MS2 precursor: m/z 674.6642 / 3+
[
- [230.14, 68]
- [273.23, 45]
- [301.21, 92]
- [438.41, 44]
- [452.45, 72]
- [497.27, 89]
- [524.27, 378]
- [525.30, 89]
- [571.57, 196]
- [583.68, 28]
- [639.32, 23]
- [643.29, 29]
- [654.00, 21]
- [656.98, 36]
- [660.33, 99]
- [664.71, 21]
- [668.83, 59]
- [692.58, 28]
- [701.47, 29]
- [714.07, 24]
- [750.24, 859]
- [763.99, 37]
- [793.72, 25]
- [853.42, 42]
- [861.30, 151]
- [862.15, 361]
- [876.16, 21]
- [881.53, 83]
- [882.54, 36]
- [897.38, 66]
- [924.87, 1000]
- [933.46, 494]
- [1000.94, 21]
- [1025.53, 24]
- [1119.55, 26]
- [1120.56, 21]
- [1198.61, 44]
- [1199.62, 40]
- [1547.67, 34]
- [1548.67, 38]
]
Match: (+229.16)-APVPTGEVYFADSFDR with a sodium ion in place of a proton (+21.982 Da) (unlocalised)
Posterior probability: 40%
Not ruled out: none of these (60%)
Neutral mass: 2020.971 Da
Peak assignments:
| m/z | ion |
|---|---|
| 524.27 | y4 |
| 639.32 | y5 +D |
| 1119.55 | y9 |
| 861.30 | y15²⁺ |
| 301.21 | b1 +(+229.16)-A |
| 497.27 | b3 +PV |
| 656.98 | b10²⁺ |
| 692.58 | b11²⁺ +A |
| 750.24 | b12²⁺ +D |
| 793.72 | b13²⁺ +S |
| 924.87 | b15²⁺ +FD |
| 668.83 | p-H2O³⁺ |
| 525.30 | y4 isotope |
| 1120.56 | y9 isotope |

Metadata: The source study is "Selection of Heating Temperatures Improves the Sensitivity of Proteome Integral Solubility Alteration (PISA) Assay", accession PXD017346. Organism(s): Homo sapiens. The sample: material: cell line lysate. Proteins were cut into peptides with trypsin. Instrument and fragmentation method: Orbitrap Fusion, CID. Fragment masses are of low resolution, good to about 0.5 m/z.